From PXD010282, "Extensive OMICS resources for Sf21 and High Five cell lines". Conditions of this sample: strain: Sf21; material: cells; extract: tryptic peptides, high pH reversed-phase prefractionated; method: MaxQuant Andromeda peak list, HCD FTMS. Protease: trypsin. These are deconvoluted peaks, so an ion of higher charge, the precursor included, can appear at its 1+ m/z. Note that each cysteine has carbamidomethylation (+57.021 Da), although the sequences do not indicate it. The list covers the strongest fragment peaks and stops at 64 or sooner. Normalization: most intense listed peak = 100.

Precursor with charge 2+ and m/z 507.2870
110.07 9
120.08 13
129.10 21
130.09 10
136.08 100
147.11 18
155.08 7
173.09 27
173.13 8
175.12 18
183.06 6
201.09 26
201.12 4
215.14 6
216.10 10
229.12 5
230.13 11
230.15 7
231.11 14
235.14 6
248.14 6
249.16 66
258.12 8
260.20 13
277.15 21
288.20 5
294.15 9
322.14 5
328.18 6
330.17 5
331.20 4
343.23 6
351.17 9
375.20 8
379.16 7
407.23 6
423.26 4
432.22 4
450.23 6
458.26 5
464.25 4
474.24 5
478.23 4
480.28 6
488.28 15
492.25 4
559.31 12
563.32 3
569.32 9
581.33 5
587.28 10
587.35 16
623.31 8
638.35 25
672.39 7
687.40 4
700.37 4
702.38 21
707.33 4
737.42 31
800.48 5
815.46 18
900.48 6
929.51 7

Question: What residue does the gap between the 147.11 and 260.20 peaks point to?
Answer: The interval measures 113.09 and matches leucine or isoleucine (L/I), residue mass 113.08.

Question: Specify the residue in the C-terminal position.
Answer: Lysine [K].

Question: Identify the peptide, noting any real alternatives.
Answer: LYVGTGYLK - 99%

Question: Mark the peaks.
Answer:
129.10,y1-H2O+
130.09,y1-NH3+
136.08,Y immonium
147.11,y1+
216.10,int(GTG)
249.16,a2+
260.20,y2+
277.15,b2+
322.14,int(TGY)
379.16,int(GTGY)
423.26,y3+
480.28,y4+
563.32,y5-H2O+
581.33,y5+
638.35,y6+
737.42,y7+
900.48,y8+